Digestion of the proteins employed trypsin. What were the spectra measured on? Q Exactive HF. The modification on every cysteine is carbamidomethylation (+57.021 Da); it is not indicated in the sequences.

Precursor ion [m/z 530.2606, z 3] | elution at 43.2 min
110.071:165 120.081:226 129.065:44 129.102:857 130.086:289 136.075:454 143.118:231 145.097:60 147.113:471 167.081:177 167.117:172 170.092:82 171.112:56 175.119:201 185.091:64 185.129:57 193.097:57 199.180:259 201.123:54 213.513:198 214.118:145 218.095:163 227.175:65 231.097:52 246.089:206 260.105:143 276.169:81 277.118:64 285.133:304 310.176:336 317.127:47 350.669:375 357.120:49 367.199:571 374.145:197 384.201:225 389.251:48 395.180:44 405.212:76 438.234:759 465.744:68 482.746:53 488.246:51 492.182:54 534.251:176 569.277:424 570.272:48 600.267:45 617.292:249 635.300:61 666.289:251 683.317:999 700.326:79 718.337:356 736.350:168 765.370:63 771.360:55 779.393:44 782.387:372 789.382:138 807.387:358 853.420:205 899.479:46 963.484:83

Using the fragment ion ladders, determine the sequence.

With a charge of 3+, the precursor at m/z 530.2606 amounts to 1587.760 Da as a neutral molecule.

Starting from water plus a proton (19.018), the y series reads from the C-terminus:
y1 147.113: +128.095 = K
y2 310.176: +163.063 = Y
y3 367.199: +57.023 = G
y4 438.234: +71.035 = A
y5 569.277: +131.043 = M
y6 683.317: +114.040 = N
y7 782.387: +99.070 = V
y8 853.420: +71.033 = A
Last y ion to MH+: 735.35 = a gap, left open

b ladder, read from the N-terminal end, beginning with a proton (1.007):
b2 276.169: +275.162 = a mass that would fit F + K
b3 405.212: +129.043 = E
b4 534.251: +129.039 = E
b5 635.300: +101.049 = T
b6 736.350: +101.050 = T
b7 807.387: +71.037 = A

So far the sequence reads <275.162>EETTAVNMAGYK, with masses in place of the unread parts.

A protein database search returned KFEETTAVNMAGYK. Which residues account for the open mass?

275.162: KF, 275.163 by calculation
The peptide's calculated mass is 1587.760 Da.

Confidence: very high
Fragment ions: 120.081 is F immonium, 129.065 is AG internal, 129.102 is y1-H2O+, 130.086 is y1-NH3+, 136.075 is Y immonium, 143.118 is AV-CO internal, 147.113 is y1+, 171.112 is AV internal, 214.118 is VN internal, 218.095 is NM-CO internal, 231.097 is ET internal, 246.089 is NM internal, 260.105 is MAG internal, 276.169 is b2+, 277.118 is FE internal, 310.176 is y2+, 317.127 is NMA internal, 367.199 is y3+, 405.212 is b3+, 438.234 is y4+, 534.251 is b4+, 569.277 is y5+, 617.292 is b5-H2O+, 635.300 is b5+, 666.289 is y6-NH3+, 683.317 is y6+, 718.337 is b6-H2O+, 736.350 is b6+, 779.393 is a7+, 782.387 is y7+, 789.382 is b7-H2O+, 807.387 is b7+, 853.420 is y8+